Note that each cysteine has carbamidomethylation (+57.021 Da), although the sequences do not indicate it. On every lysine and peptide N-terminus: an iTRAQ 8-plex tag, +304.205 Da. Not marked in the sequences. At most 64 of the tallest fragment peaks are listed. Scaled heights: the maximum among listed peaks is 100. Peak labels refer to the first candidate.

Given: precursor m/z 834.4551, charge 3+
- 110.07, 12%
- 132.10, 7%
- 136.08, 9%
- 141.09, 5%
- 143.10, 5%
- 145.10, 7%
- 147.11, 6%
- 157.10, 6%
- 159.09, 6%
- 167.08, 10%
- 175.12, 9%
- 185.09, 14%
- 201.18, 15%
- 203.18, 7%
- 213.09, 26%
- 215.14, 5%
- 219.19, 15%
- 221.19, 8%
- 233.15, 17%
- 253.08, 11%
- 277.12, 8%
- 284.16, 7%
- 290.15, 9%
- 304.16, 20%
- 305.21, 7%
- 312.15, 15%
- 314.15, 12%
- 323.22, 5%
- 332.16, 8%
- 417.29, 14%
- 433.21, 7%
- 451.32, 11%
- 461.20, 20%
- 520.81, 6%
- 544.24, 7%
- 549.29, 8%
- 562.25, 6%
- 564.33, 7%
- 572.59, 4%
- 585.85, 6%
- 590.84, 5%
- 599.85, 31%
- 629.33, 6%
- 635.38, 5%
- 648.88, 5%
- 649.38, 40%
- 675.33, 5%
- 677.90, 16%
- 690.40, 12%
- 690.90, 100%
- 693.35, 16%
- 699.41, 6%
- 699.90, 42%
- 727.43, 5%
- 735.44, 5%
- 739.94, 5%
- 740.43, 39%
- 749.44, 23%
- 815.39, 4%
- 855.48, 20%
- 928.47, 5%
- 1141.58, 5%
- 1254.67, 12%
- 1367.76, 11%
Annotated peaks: y1 +L = 132.10, y2 +T = 233.15, y6 = 693.35, b4(2+) = 520.81, b5(2+) +S = 564.33, b6(2+) +A = 599.85, b7(2+) +V = 649.38, b8(2+) +T = 699.90, b9(2+) +V = 749.44, b11(2+) +PD = 855.48, y2-18 = 215.14, y6-18 = 675.33, b6-18(2+) = 590.84, b8-18(2+) = 690.90, b9-18(2+) = 740.43, int. PS-28 = 157.10, int. PS-18 = 167.08, int. PS = 185.09, int. PD = 213.09, int. FE = 277.12, int. VPS = 284.16, int. VPD = 312.15, int. PSF-18 = 314.15, int. PSF = 332.16, int. PSFE = 461.20, int. PSFET = 562.25
Peptide candidates:
1. KSSESAVTVPDVPSFETL	0.99
Chemical formula: C97[13C]14H181N25[15N]2O37
Calculated mass: 2500.3522 Da
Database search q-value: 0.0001
Precursor neutral mass: 2500.343 Da
Specificity: one end was not made by the enzyme
Order taken from the database: K1-E4, P10-D11, P13-E16

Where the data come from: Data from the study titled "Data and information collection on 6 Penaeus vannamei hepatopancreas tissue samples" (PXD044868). Taxon: Penaeus vannamei. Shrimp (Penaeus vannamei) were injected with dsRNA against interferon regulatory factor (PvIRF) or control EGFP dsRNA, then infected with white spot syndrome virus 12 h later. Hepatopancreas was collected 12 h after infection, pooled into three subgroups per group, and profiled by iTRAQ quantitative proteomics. Recorded for this sample: material: hepatopancreas; treatment: white spot syndrome virus infection; time: 12 h post infection. Enzyme used for proteolysis: trypsin. MS used: Q Exactive HF.